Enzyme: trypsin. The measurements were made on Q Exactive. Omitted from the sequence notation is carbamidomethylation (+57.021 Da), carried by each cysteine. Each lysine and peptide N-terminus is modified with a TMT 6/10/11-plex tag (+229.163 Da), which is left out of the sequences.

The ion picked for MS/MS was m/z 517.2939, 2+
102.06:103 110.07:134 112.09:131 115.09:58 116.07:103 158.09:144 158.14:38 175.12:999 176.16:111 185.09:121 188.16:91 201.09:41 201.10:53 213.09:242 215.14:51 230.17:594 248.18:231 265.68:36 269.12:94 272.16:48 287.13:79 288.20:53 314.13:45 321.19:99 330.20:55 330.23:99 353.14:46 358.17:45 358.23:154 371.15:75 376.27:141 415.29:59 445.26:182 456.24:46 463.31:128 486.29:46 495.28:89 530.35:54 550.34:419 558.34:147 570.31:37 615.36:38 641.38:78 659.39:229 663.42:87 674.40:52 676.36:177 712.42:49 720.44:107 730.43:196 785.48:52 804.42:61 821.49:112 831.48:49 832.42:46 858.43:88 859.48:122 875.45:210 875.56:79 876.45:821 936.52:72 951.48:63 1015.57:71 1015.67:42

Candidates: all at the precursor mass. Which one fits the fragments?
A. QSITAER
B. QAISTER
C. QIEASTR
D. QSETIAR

A

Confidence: very strong
Ion assignments: {"imm E": 102.06, "imm R-NH3": 112.09, "y1-NH3": 158.09, "y1": 175.12, "intact tag": 230.17, "y2-NH3": 287.13, "a1": 330.23, "y3-NH3": 358.17, "b1": 358.23, "b2": 445.26, "a3": 530.35, "b3": 558.34, "b4-H2O": 641.38, "b4": 659.39, "y6": 676.36, "b5-H2O": 712.42, "b5": 730.43, "a6": 831.48, "b6": 859.48}